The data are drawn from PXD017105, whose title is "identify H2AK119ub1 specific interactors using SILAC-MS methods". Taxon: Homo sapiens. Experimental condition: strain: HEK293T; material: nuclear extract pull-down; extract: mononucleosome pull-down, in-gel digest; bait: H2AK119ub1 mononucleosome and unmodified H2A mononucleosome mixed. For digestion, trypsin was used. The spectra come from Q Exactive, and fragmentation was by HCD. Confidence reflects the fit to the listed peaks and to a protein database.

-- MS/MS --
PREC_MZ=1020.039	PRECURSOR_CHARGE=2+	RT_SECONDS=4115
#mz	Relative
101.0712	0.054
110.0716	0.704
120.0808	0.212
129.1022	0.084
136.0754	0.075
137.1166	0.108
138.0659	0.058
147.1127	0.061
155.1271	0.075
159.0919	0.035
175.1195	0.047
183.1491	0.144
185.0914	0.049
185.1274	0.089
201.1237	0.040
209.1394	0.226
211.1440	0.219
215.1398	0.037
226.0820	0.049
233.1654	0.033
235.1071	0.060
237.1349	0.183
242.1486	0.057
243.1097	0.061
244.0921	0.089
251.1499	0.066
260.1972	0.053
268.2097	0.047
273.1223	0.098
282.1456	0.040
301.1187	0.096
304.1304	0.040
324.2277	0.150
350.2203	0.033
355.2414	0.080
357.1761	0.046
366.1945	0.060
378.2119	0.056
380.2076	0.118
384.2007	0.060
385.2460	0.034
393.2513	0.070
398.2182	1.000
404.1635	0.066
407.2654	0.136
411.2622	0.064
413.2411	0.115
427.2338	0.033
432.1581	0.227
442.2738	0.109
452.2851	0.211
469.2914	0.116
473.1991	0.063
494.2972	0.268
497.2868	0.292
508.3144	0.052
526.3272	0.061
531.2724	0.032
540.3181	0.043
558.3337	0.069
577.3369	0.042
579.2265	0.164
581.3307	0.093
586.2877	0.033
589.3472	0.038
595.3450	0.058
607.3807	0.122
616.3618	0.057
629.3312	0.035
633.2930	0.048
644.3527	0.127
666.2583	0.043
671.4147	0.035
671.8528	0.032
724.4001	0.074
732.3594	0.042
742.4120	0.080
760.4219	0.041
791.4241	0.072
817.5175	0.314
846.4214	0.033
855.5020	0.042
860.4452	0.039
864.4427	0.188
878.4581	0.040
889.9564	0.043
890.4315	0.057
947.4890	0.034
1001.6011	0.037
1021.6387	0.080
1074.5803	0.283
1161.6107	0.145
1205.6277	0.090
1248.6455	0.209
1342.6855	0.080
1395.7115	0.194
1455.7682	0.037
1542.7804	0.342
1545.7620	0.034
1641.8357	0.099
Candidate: FLHVFFSSPLPGEEPIGR[Label:13C(6)15N(4)]
Assignment confidence: confident
Alternative assignments: none close
Monoisotopic mass: 2038.0552 Da; Matched intensity: 55%; Taxon: Homo sapiens; Observed mass: 2038.063 Da
Assignments: 110.07 (Imm-H), 120.08 (Imm-F), 183.15 (int(PL-CO)), 185.09 (int(SP)), 185.13 (y1), 209.14 (int(HV-CO)), 211.14 (int(PL)), 233.17 (a2), 235.11 (int(FS)), 237.13 (int(HV)), 242.15 (y2), 251.15 (int(LH)), 350.22 (int(LHV)), 380.21 (b3-H2O), 384.20 (int(HVF)), 398.22 (b3), 452.29 (y4), 469.29 (a4), 497.29 (b4), 531.27 (int(HVFF)), 581.33 (y5), 616.36 (a5), 644.35 (b5), 791.42 (b6), 860.45 (b7-H2O), 864.44 (y8), 878.46 (b7), 889.96 (y16 2+), 1074.58 (y10), 1161.61 (y11), 1248.65 (y12), 1395.71 (y13), 1542.78 (y14), 1641.84 (y15)